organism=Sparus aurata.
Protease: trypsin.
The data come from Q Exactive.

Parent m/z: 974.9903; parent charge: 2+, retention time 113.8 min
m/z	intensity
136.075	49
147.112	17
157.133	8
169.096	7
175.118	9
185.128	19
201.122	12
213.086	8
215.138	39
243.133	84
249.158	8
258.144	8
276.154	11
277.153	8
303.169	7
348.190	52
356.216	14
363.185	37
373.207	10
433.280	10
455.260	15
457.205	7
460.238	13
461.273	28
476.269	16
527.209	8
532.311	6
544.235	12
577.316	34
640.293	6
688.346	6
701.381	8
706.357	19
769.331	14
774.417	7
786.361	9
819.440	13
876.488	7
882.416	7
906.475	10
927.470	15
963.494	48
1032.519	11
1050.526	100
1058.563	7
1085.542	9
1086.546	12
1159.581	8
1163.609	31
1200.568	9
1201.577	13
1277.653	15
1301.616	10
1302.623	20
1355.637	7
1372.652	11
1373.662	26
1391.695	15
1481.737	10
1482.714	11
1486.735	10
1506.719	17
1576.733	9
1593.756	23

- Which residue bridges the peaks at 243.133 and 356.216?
  That is a gap of 113.083, so it matches leucine or isoleucine (L/I) (residue mass 113.084).

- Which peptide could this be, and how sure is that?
  LELSDNNLSGSLETLSEK, very strong, 99%

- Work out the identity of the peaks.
  147.112 -> y(1), 201.122 -> internal LS, 215.138 -> a(2), 243.133 -> b(2), 258.144 -> y(2)-H2O, 276.154 -> y(2), 356.216 -> b(3), 363.185 -> y(3), 457.205 -> internal DNNL, 476.269 -> y(4), 577.316 -> y(5), 688.346 -> y(6)-H2O, 706.357 -> y(6), 769.331 -> b(7)-NH3, 786.361 -> b(7), 819.440 -> y(7), 882.416 -> b(8)-NH3, 906.475 -> y(8), 963.494 -> y(9), 1032.519 -> y(10)-H2O, 1050.526 -> y(10), 1163.609 -> y(11), 1277.653 -> y(12), 1355.637 -> b(13)-NH3, 1372.652 -> b(13), 1391.695 -> y(13), 1506.719 -> y(14), 1576.733 -> y(15)-NH3, 1593.756 -> y(15)

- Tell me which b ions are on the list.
  b2, b3, b7 and b13.

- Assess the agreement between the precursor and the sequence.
  The deviation from the calculated m/z of 974.9891 is +1.2 ppm.

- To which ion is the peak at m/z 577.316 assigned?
  At m/z 577.316 the ion is y(5), which denotes the last 5 residues (TLSEK), charge 1+.